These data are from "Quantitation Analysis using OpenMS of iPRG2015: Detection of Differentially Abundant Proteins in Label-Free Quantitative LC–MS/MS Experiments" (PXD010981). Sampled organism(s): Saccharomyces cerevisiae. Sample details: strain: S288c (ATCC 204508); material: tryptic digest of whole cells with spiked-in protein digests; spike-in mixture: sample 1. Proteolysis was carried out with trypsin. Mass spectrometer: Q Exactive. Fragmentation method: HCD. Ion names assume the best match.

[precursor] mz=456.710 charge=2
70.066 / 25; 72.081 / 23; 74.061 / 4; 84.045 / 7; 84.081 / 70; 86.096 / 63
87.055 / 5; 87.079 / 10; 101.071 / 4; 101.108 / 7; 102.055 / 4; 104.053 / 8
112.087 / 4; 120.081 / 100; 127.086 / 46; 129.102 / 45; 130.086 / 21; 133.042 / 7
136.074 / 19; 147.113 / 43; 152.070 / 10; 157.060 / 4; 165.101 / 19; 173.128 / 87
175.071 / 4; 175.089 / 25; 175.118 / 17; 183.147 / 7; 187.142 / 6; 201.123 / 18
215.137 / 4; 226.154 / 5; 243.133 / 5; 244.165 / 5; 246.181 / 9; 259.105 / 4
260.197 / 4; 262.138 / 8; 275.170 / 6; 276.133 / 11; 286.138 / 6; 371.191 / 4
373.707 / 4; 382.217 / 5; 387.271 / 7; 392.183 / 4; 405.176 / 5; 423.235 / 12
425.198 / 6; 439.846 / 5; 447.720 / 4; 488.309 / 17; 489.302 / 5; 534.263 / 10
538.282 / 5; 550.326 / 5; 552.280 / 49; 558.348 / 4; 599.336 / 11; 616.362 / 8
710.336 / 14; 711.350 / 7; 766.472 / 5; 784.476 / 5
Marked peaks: y1 +K (147.113), y2 +D (262.138), y3 +Y (425.198), y4 +L (538.282), y6 +GD (710.336), y1-H2O (129.102), y1-NH3 (130.086), a2 (175.089), GDL internal (286.138), DLY internal (392.183), imm K-NH3 (84.081), imm L/I (86.096), imm K (101.108), imm M (104.053), imm Y (136.074)
Suggested sequence: AMGDLYDK 99%
Calculated monoisotopic mass: 911.4059 Da | Intensity explained: 35% | Bond coverage: 5 of 7 | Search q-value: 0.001 | Protein match: Class E vacuolar protein-sorting machinery protein HSE1 (HSE1, P38753) | Organism: Saccharomyces cerevisiae | Precursor neutral mass: 911.405 Da | Stretches of unproven order: A1-M2, G3-D4